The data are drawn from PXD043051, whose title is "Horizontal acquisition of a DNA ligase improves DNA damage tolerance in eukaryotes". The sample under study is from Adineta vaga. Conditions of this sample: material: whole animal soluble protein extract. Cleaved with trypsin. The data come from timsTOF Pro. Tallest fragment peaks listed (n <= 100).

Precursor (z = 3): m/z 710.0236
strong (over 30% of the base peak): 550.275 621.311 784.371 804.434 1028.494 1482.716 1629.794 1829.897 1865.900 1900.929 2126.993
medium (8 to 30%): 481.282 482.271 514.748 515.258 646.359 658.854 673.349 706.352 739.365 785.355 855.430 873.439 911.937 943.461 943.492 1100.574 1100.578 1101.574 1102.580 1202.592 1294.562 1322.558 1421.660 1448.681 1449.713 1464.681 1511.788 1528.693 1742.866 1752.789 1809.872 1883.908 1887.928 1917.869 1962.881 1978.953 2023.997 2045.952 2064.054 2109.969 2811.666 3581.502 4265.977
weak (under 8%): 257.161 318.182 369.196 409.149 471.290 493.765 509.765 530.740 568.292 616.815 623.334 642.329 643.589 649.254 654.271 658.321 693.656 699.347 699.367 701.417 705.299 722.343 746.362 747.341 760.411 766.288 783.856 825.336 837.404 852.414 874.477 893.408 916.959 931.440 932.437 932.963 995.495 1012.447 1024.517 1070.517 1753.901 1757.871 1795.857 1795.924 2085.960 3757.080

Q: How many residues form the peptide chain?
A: Residues: 19.

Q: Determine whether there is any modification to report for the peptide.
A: No modification to report.

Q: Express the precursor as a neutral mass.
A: Multiplying (m/z − 1.00728) by 3 gives a neutral mass of 2127.049 Da.

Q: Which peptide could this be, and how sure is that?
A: NIASLFPDKNPFYAGFGNR
Confidence: very strong

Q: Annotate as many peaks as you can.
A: 550.28 y5; 621.31 y6; 784.37 y7; 931.44 y8; 1028.49 y9; 514.75 y9(2+); 1482.72 y13; 1629.79 y14; 1742.87 y15; 1829.90 y16; 1900.93 y17; 646.36 b6; 493.77 b9(2+); 1100.57 b10; 1464.68 y13-18; 1883.91 y17-17; 481.28 b5-18; 911.94 b17-17(2+); 699.35 internal-PDKNPF; 932.44 y8 iso1; 1101.57 b10 iso1; 1102.58 b10 iso2

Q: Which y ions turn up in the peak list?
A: y5, y6, y7, y8, y9, y13, y14, y15, y16 and y17.

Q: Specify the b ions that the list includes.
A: b6, b9 and b10.

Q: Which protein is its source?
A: phosphatidate phosphatase (OXD698_LOCUS22529, A0A819G032, Adineta steineri), residues 864 to 882 (shared; other genes: 5).